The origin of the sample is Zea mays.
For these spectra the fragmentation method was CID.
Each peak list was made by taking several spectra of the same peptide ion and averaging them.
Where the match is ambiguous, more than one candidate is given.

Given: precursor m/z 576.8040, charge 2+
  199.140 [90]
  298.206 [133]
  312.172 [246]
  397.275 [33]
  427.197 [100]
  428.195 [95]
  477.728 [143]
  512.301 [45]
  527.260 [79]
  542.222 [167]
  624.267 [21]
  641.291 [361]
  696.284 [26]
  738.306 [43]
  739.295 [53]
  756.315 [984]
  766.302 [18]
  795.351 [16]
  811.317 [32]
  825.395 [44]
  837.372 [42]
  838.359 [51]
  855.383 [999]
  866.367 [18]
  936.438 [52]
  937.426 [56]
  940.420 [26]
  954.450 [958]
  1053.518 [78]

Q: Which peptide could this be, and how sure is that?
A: {"VVVVDVDDHR": "99%"}

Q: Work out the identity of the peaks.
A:
855.38	y7
756.32	y6
954.45	y8
641.29	y5
312.17	y2
542.22	y4
477.73	y8++
298.21	b3
427.20	y3
428.20	y7++
199.14	b2
527.26	y9++
1053.52	y9
937.43	y8-NH3
739.30	y6-NH3
936.44	y8-H2O
838.36	y7-NH3
512.30	b5
738.31	y6-H2O
837.37	y7-H2O
397.28	b4
624.27	y5-NH3

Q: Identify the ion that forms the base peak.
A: Identity of m/z 855.383: y7 - the last 7 residues (VDVDDHR), charge 1+.

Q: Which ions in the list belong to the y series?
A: y2, y3, y4, y5, y6, y7, y8 and y9.

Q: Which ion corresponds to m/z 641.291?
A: Identity of m/z 641.291: y5 - the last 5 residues (VDDHR), charge 1+.

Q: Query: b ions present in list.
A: b2, b3, b4 and b5.